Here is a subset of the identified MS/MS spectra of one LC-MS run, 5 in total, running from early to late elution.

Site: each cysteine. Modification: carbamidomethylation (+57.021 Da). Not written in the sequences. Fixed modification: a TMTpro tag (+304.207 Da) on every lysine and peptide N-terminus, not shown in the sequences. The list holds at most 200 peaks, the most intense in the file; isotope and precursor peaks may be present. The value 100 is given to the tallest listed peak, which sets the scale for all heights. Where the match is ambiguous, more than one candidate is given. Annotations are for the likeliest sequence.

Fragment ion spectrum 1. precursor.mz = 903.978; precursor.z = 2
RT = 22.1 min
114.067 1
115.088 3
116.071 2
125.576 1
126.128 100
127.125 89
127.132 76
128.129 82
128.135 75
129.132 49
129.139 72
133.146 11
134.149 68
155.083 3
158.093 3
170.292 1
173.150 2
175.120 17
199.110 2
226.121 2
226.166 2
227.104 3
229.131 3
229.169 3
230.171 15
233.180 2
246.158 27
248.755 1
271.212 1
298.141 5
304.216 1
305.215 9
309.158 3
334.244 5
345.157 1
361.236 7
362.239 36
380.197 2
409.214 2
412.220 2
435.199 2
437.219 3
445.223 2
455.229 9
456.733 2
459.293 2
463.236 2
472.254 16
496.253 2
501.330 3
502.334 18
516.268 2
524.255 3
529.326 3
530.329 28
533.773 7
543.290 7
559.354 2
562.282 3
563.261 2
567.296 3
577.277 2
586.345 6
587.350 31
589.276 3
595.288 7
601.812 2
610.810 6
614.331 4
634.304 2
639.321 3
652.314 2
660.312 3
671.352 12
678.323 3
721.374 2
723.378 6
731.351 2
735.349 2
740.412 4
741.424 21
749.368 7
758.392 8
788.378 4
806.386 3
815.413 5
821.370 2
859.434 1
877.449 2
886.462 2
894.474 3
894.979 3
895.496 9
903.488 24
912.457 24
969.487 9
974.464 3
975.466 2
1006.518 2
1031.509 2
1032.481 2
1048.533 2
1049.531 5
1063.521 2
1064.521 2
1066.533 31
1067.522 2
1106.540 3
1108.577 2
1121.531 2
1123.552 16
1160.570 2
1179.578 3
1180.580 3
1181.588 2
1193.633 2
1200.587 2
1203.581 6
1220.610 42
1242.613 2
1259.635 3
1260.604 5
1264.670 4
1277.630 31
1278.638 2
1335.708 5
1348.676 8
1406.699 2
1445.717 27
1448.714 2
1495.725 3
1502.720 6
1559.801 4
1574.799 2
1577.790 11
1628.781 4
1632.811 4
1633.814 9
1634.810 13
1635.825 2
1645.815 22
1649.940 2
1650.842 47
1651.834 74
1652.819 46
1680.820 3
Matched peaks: 175.120: y1, 246.158: y2, 472.254: y4, 543.290: y5, 614.331: y6, 671.352: y7, 758.392: y8, 815.413: y9, 912.457: y10, 456.733: y10^2, 969.487: y11, 1066.533: y12, 533.773: y12^2, 1123.552: y13, 562.282: y13^2, 1220.610: y14, 610.810: y14^2, 1277.630: y15, 639.321: y15^2, 1348.676: y16, 1445.717: y17, 362.239: b1, 459.293: b2, 530.329: b3, 587.350: b4, 741.424: b6, 895.496: b8, 1193.633: b12, 1264.670: b13, 1335.708: b14, 158.093: y1-NH3, 229.131: y2-NH3, 455.229: y4-NH3, 1048.533: y12-H2O, 1106.540: y13-NH3, 1203.581: y14-NH3, 601.812: y14-H2O^2, 1259.635: y15-H2O, 1260.604: y15-NH3, 334.244: a1, 502.334: a3, 559.354: a4, 155.083: int(GP), 199.110: int(PE-CO), 226.121: int(PAG), 227.104: int(PE), 298.141: int(APE), 309.158: int(GPGP), 380.197: int(PAGPG), 463.236: int(PGPGPG), 305.215: intact tag, 126.128: reporter ion, 127.125: reporter ion, 127.132: reporter ion, 128.129: reporter ion, 128.135: reporter ion, 129.132: reporter ion, 129.139: reporter ion, 133.146: reporter ion, 134.149: reporter ion, 1278.638: y15 13C
Sequence: GPAGPGPGPGSGAAPEAR [99%]
Modified residues: only the fixed ones | Backbone bonds with an ion: 16 of 17 | Protein match: Disks large-associated protein 3 (Dlgap3, Q6PFD5) | Protein positions: 145-162 | Protein's organism: Mus musculus

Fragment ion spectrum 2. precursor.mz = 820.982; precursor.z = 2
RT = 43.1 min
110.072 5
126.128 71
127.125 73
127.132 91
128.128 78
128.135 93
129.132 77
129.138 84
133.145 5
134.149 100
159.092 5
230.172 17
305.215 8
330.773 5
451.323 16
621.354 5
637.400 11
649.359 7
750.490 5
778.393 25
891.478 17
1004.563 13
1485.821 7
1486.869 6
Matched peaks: 451.323: y1, 637.400: y2, 750.490: y3, 649.359: b3, 778.393: b4, 891.478: b5, 1004.563: b6, 621.354: a3, 159.092: immonium W, 305.215: intact tag, 126.128: reporter ion, 127.125: reporter ion, 127.132: reporter ion, 128.128: reporter ion, 128.135: reporter ion, 129.132: reporter ion, 129.138: reporter ion, 133.145: reporter ion, 134.149: reporter ion
Sequence: TNEELLWK [99%]
Modified residues: only the fixed ones | Backbone bonds with an ion: 5 of 7 | Protein match: Microtubule-associated tumor suppressor candidate 2 homolog (Mtus2, Q3UHD3) | Protein positions: 1309-1316 | Protein's organism: Mus musculus

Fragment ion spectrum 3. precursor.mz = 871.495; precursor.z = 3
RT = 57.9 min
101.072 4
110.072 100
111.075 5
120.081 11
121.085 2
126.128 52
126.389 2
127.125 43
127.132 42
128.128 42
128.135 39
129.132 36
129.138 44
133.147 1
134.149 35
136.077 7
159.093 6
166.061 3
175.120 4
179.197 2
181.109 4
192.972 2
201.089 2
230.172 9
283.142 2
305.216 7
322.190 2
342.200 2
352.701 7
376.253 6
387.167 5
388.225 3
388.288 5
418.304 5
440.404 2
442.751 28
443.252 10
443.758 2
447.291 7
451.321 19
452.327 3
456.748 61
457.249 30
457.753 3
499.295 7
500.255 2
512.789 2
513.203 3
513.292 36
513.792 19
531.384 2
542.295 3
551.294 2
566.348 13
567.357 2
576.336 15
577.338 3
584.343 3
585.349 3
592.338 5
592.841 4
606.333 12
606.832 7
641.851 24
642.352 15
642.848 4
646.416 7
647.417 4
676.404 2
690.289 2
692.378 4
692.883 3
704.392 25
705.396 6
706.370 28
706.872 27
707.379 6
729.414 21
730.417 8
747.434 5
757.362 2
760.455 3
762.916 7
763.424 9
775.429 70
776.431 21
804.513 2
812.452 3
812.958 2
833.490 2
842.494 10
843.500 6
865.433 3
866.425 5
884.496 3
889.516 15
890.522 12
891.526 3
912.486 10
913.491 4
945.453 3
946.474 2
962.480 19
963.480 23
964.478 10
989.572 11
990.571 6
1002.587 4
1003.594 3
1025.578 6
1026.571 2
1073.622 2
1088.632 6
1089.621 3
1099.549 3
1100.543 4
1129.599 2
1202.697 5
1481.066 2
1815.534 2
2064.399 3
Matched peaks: 451.321: y1, 566.348: y2, 729.414: y3, 842.494: y4, 989.572: y5, 1088.632: y6, 376.253: b1, 447.291: b2, 576.336: b3, 704.392: b4, 775.429: b5, 912.486: b6, 456.748: b6^2, 1025.578: b7, 513.292: b7^2, 606.333: b8^2, 641.851: b9^2, 706.370: b10^2, 762.916: b11^2, 812.452: b12^2, 747.434: a5, 884.496: a6, 201.089: int(AE), 322.190: int(AHL), 387.167: int(WAE), 500.255: int(LWAE), 101.072: immonium Q, 110.072: immonium H, 120.081: immonium F, 136.077: immonium Y, 159.093: immonium W, 305.216: intact tag, 126.128: reporter ion, 127.125: reporter ion, 127.132: reporter ion, 128.128: reporter ion, 128.135: reporter ion, 129.132: reporter ion, 129.138: reporter ion, 133.147: reporter ion, 134.149: reporter ion, 111.075: immonium H 13C, 121.085: immonium F 13C, 452.327: y1 13C, 457.249: b6^2 13C, 457.753: b6^2 13C2, 513.792: b7^2 13C, 577.338: b3 13C, 606.832: b8^2 13C, 642.352: b9^2 13C, 642.848: b9^2 13C2, 705.396: b4 13C, 706.872: b10^2 13C, 707.379: b10^2 13C2, 730.417: y3 13C, 763.424: b11^2 13C, 776.431: b5 13C, 812.958: b12^2 13C, 843.500: y4 13C, 913.491: b6 13C, 990.571: y5 13C
Sequence: AAEQAHLWAELVFLYDK [90%]
Modified residues: only the fixed ones | Backbone bonds with an ion: 16 of 16
Probable co-eluting peptide: LIDWGLAEFYHPGQEYNVR [z=3] - 175.120: y1, 531.384: b2, 551.294: y4, 646.416: b3, 889.516: b5, 962.480: y8

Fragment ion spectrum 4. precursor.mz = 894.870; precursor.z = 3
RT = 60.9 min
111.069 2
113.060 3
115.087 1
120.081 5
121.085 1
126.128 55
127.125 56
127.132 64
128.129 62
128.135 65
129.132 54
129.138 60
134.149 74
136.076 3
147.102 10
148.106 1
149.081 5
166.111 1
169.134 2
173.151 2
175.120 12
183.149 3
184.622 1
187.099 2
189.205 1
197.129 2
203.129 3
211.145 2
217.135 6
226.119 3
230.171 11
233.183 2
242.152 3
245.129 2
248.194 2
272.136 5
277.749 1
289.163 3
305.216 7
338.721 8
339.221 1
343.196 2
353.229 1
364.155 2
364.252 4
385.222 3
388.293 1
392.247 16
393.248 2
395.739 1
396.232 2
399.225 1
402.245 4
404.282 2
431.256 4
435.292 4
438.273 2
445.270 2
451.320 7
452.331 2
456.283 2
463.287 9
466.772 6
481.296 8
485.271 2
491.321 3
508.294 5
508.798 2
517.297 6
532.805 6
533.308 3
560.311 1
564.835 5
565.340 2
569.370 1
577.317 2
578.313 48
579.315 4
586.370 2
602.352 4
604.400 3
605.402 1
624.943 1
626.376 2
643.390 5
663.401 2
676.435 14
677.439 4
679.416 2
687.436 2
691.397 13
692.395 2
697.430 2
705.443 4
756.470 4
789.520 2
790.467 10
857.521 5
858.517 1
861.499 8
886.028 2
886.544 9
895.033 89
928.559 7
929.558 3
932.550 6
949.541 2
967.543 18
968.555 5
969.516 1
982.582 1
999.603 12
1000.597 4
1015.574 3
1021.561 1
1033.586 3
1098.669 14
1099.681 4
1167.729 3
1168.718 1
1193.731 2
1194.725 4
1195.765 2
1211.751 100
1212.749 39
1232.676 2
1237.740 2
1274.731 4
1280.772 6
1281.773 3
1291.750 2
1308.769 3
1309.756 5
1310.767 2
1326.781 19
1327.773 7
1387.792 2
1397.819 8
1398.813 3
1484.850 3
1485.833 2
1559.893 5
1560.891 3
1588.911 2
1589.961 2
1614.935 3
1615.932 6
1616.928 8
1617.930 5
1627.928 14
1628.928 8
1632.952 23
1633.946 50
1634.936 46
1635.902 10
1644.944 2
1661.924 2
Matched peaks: 451.320: y1, 676.435: y3, 338.721: y3^2, 789.520: y4, 1195.765: y8, 404.282: b1, 491.321: b2, 604.400: b3, 705.443: b4, 967.543: b6, 687.436: b4-H2O, 949.541: b6-H2O, 120.081: immonium F, 136.076: immonium Y, 305.216: intact tag, 126.128: reporter ion, 127.125: reporter ion, 127.132: reporter ion, 128.129: reporter ion, 128.135: reporter ion, 129.132: reporter ion, 129.138: reporter ion, 134.149: reporter ion, 121.085: immonium F 13C, 339.221: y3^2 13C, 605.402: b3 13C, 677.439: y3 13C, 968.555: b6 13C
Sequence: VSITFDPFLYLPVPLPQK [90%]
Modified residues: only the fixed ones | Backbone bonds with an ion: 9 of 17 | Protein match: Ubiquitin carboxyl-terminal hydrolase 19 (Usp19, Q3UJD6) | Protein positions: 704-721 | Protein's organism: Mus musculus

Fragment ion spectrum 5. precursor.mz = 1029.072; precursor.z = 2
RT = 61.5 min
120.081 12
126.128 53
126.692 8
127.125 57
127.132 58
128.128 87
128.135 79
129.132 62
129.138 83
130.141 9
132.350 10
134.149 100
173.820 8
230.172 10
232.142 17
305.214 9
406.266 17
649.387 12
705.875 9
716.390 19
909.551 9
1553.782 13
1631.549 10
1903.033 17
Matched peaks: 232.142: y2, 716.390: y6, 406.266: b1, 649.387: b4, 909.551: b6, 120.081: immonium F, 305.214: intact tag, 126.128: reporter ion, 127.125: reporter ion, 127.132: reporter ion, 128.128: reporter ion, 128.135: reporter ion, 129.132: reporter ion, 129.138: reporter ion, 130.141: reporter ion, 134.149: reporter ion
Sequence: TVSGIFFGVELLEEGR [90%]
Modified residues: only the fixed ones | Backbone bonds with an ion: 5 of 15 | Protein match: Ubiquitin carboxyl-terminal hydrolase CYLD (Cyld, Q80TQ2) | Protein positions: 157-172 | Protein's organism: Mus musculus

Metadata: Sample from Mus musculus. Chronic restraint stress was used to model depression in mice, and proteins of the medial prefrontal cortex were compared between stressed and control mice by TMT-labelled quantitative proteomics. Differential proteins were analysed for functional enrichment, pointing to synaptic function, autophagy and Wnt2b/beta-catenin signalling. Protein cleavage by trypsin. Analysis was carried out on Orbitrap Fusion Lumos.